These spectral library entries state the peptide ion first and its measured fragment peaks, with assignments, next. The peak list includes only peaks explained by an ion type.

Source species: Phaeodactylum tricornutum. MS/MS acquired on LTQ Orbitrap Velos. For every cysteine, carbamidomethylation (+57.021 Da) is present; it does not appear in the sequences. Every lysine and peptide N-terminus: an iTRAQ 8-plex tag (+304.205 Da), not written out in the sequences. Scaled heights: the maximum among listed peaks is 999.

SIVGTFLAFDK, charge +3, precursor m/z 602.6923
* 129.102[106] <internal VG-CO>
* 157.097[55] <internal VG>
* 185.128[113] <internal LA>
* 191.118[139] <internal AF-CO>
* 219.112[50] <internal AF>
* 233.165[85] <internal FL-CO>
* 261.160[55] <internal FL>
* 332.196[40] <internal FLA>
* 357.210[69] <y3(2+)>
* 392.244[98] <b1>
* 451.316[617] <y1>
* 477.330[58] <a2>
* 487.314[68] <b2-H2O>
* 505.326[471] <b2>
* 566.343[779] <y2>
* 604.394[404] <b3>
* 661.416[350] <b4>
* 713.411[955] <y3>
* 734.466[55] <a5>
* 744.453[861] <b5-H2O>
* 762.463[701] <b5>
* 784.448[680] <y4>
* 881.534[130] <a6>
* 891.522[264] <b6-H2O>
* 897.531[156] <y5>
* 909.533[999] <b6>
* 1022.616[146] <b7>
* 1093.657[186] <b8>
P(correct): 99%